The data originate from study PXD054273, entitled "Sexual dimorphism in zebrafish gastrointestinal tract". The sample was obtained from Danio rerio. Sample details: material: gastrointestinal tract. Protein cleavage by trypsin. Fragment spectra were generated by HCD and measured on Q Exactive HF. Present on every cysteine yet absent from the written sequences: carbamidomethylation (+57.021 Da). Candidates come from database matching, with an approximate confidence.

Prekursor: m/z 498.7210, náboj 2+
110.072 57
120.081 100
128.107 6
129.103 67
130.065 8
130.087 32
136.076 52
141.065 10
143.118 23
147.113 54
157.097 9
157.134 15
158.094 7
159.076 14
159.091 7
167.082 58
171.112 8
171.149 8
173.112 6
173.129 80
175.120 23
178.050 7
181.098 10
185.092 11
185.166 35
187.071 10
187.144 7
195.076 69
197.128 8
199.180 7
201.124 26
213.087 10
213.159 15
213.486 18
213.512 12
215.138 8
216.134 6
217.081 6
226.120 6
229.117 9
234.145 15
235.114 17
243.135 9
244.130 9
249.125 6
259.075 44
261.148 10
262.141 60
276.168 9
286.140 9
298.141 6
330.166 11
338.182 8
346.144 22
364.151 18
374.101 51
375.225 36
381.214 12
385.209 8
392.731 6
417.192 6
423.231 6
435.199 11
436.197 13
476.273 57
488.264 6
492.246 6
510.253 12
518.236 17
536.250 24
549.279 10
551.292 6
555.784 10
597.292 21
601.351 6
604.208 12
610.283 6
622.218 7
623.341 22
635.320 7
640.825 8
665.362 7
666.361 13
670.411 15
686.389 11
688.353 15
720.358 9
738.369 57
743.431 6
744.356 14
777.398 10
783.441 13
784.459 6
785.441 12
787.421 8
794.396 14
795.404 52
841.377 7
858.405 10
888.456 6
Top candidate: [Gln->pyro-Glu]-QM[Oxidation]DFTLDK
P(correct): 99%
Mods: cyclisation to pyroglutamate on the N-terminus and oxidation on M2
Intensity explained: 39%
Cleavages seen: 6 of 7
Protein: Sucrase-isomaltase, intestinal (si, A0AC58HWA7)
Residues: 1244-1251
Species: Danio rerio
Peaks accounted for:
120.081 → Imm-F
129.103 → y1-H2O
130.087 → y1-NH3
147.113 → y1
195.076 → b2-CH4SO
244.130 → y2-H2O
259.075 → b2
262.141 → y2
330.166 → int TLD
364.151 → int DFT
374.101 → b3
375.225 → y3
476.273 → y4
604.208 → b5-H2O
622.218 → b5
623.341 → y5
720.358 → y6-H2O
738.369 → y6
Apparently also in the isolation window: HPEATVNFSEFSK (3+, m/z 498.24): y2 234.145, y3 381.214, b4 435.199, y4 510.253, b5 536.250, y5 597.292, b6 635.320, y6 744.356, y7 858.405